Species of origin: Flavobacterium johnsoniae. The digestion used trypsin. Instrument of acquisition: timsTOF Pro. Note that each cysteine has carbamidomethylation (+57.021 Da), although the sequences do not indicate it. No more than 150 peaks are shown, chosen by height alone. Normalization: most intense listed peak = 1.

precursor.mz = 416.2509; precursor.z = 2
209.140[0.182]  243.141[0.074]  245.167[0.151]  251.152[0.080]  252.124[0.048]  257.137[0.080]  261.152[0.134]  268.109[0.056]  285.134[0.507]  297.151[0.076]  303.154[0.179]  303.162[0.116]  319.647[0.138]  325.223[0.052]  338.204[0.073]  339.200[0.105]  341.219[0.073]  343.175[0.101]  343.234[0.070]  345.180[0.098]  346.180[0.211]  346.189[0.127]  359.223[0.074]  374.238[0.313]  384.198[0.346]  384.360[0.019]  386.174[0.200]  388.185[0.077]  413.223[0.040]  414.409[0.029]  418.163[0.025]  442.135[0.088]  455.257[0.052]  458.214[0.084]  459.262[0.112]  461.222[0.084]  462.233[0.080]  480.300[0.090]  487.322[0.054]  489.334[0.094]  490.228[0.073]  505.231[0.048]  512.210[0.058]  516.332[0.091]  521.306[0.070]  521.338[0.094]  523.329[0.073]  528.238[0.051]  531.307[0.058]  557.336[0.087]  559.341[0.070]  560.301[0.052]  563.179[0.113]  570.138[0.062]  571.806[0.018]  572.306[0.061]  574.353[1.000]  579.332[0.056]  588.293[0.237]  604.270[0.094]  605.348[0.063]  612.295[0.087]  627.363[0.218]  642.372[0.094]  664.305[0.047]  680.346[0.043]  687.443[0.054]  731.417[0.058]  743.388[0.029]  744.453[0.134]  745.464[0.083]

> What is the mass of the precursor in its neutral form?
The neutral mass is 830.487 Da, from (m/z − 1.00728) × 2.

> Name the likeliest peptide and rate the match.
SGISILNK - 0.99

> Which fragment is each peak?
- y(5), 574.35
- y(3), 374.24
- y(2), 261.15
- y(7), 744.45
- b(4), 345.18
- y(5)-NH3, 557.34
- internal-ILN, 341.22
- y(4), 487.32
- y(6), 687.44

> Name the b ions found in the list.
b4.

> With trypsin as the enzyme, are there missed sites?
It has none.